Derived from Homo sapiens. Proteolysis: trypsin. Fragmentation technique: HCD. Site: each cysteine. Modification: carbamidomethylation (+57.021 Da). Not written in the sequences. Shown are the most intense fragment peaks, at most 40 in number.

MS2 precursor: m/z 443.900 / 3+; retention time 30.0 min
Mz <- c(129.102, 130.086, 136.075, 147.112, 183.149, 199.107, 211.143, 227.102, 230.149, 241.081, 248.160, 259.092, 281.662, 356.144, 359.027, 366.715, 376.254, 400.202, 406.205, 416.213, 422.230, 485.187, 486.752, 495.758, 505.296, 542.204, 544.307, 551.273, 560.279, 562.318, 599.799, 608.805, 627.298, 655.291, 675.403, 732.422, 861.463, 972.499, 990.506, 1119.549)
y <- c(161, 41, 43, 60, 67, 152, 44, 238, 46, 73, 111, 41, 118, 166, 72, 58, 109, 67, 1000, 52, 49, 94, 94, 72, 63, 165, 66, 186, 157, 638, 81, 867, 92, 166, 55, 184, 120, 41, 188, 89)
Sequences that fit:
1. LPEEEGLGEKTK (99%)
Mods: none
Cleavages seen: 11 of 11
From protein: Snurportin-1 (SNUPN, O95149)
Protein's organism: Homo sapiens
Precursor neutral mass: 1328.678 Da
Residues the ladder does not order: none
Fragment ions:
- 147.11: y1 +K
- 248.16: y2 +T
- 376.25: y3 +K
- 505.30: y4 +E
- 562.32: y5 +G
- 281.66: y5^2+
- 675.40: y6 +L
- 732.42: y7 +G
- 366.72: y7^2+
- 861.46: y8 +E
- 990.51: y9 +E
- 495.76: y9^2+
- 1119.55: y10 +E
- 560.28: y10^2+
- 608.81: y11^2+ +P
- 406.21: y11^3+
- 211.14: b2 +LP
- 655.29: b6
- 129.10: y1-18
- 130.09: y1-17
- 230.15: y2-18
- 544.31: y5-18
- 422.23: y8-18^2+
- 972.50: y9-18
- 486.75: y9-18^2+
- 551.27: y10-18^2+
- 599.80: y11-18^2+
- 183.15: a2
- 627.30: a6
- 199.11: int PE-28
- 227.10: int PE
- 241.08: int EE-18
- 259.09: int EE
- 356.14: int PEE
- 416.21: int GEKT
- 485.19: int PEEE
- 542.20: int PEEEG